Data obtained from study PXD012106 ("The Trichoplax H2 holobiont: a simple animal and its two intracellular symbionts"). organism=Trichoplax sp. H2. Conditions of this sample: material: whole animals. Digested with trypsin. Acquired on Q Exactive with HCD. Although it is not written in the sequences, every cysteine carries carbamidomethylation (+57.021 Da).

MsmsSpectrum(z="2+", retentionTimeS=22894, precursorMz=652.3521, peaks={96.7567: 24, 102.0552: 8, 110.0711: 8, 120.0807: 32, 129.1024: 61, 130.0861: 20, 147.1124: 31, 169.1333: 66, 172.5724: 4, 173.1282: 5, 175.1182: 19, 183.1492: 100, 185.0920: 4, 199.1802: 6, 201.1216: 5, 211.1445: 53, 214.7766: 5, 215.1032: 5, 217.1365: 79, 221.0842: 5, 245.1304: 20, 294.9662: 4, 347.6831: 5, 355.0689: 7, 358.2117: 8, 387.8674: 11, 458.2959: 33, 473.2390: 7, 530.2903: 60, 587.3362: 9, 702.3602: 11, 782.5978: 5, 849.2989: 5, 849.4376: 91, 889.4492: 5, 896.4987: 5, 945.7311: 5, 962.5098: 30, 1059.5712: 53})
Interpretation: IMPLFDEPTLK (near certain)
Modifications: none
Formula: C61H98N12O17S
Mass error: +0.2 ppm
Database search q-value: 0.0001
Protein match: glutamyl aminopeptidase (TRIADDRAFT_63839, B3RUZ0)
Neutral mass: 1302.690 Da
Order taken from the database: I1-M2, P8-L10
Assignments: {"internal PL-CO": 183.1492, "y7": 849.4376, "a2": 217.1365, "y1-H2O": 129.1024, "y9++": 530.2903, "internal PL": 211.1445, "y9": 1059.5712, "y4": 458.2959, "imm F": 120.0807, "y1": 147.1124, "y8": 962.5098, "b2": 245.1304, "y1-NH3": 130.0861, "y6": 702.3602, "y5": 587.3362, "imm E": 102.0552, "internal PLF": 358.2117, "internal PLFD": 473.2390}